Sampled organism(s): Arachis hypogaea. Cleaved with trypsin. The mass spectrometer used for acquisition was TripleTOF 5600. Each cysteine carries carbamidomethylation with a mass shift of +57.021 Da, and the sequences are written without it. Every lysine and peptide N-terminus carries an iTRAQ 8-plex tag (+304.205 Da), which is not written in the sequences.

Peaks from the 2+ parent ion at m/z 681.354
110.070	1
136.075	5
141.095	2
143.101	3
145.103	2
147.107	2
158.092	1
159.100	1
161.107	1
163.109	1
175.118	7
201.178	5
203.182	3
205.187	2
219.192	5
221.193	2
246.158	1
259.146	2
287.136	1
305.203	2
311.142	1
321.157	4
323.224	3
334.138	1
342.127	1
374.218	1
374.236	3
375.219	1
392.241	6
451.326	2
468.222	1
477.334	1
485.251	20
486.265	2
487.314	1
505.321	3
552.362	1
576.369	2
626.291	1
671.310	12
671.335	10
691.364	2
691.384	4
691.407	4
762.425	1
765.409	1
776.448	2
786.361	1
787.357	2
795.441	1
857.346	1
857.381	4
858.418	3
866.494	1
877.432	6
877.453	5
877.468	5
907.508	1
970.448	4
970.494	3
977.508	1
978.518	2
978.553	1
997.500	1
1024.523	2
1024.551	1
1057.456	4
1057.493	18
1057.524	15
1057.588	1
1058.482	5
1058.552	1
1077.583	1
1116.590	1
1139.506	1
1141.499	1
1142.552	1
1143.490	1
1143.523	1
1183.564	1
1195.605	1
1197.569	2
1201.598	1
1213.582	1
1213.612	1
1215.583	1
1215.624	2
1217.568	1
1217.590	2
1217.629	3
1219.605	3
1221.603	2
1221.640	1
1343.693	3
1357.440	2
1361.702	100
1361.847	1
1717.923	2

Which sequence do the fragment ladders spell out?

Taking the precursor at m/z 681.354 with its charge of 2+, we get a neutral mass of 1360.693 Da.

y ladder from the C-terminus, baseline water + proton = 19.018:
y1 175.118: +156.100 = R
y3 485.251: +310.133 = a gap that fits F + Y (order open)
y5 671.310: +186.059 = a gap that fits A + D, or E + G (order open)
y? 857.381: +186.071 = a gap that fits W, or A + D, or E + G (order open)
y? 970.448: +113.067 = L/I
Spacing between the final y ion and MH+: 391.25 = S with the terminal +304.21

b ions in order from the N-terminus, measured from a proton (1.007):
b1 392.241: +391.234 = S with the terminal +304.21
b2 505.321: +113.080 = L/I
b3 576.369: +71.048 = A
b4 691.384: +115.015 = D
b5 762.425: +71.041 = A
b6 877.453: +115.028 = D
b7 1024.523: +147.070 = F
Whole peptide (MH+, less water) minus the last b ion: 319.17 = a gap that fits R + Y (order open)

From b 1024.523, y 175.118 and the neutral mass: 163.07 = Y

The spectrum is assigned to SLADADFYR, calculated mass 1360.693 Da. The ladders do not distinguish L from I.

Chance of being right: 99%
Interpreted peaks: y1 = 175.118 | y3 = 485.251 | y5 = 671.310 | y7 = 857.381 | y8 = 970.448 | b1 = 392.241 | b2 = 505.321 | b3 = 576.369 | b4 = 691.384 | b5 = 762.425 | b6 = 877.453 | b7 = 1024.523 | y1-17 = 158.092 | y2-17 = 321.157 | y3-17 = 468.222 | b2-18 = 487.314 | a2 = 477.334 | int. ADF = 334.138 | immonium Y = 136.075